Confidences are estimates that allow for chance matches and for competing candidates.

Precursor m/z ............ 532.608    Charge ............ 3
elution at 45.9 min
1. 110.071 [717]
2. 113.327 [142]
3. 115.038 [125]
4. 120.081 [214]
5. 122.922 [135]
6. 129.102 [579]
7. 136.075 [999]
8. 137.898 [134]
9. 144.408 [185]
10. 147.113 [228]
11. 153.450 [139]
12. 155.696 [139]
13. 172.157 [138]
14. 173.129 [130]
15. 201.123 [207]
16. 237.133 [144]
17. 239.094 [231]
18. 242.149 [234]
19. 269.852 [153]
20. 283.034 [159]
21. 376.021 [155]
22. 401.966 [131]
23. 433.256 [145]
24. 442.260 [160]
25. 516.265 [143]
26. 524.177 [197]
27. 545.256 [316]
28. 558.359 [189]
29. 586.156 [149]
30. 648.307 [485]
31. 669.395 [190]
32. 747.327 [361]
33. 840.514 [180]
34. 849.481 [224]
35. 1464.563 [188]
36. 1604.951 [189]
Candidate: KAESEMAYQLQVAK 90%
Mods: none | Formula: C69H114N18O23S | Backbone bonds with an ion: 4 of 13 | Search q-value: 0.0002 | From protein: Flotillin (FLOT1, A0A671YMV4) | Protein positions: 267-280 | Observed mass: 1594.802 Da | Order not fixed by the main ion series: K1-E5, M6-A7, Y8-Q9, L10-A13
Peak annotations: y1-H2O at 129.102, imm. Y at 136.075, y1 at 147.113, y2-NH3 at 201.123, b5 at 545.256, y5 at 558.359, y6-NH3 at 669.395, b7 at 747.327, y7 at 849.481

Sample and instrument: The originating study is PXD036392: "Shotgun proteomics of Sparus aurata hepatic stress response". Species: Sparus aurata. Sample details: material: liver; trial: overcrowding; time: 54 days. The peptides come from proteins digested with trypsin. Instrument | Q Exactive.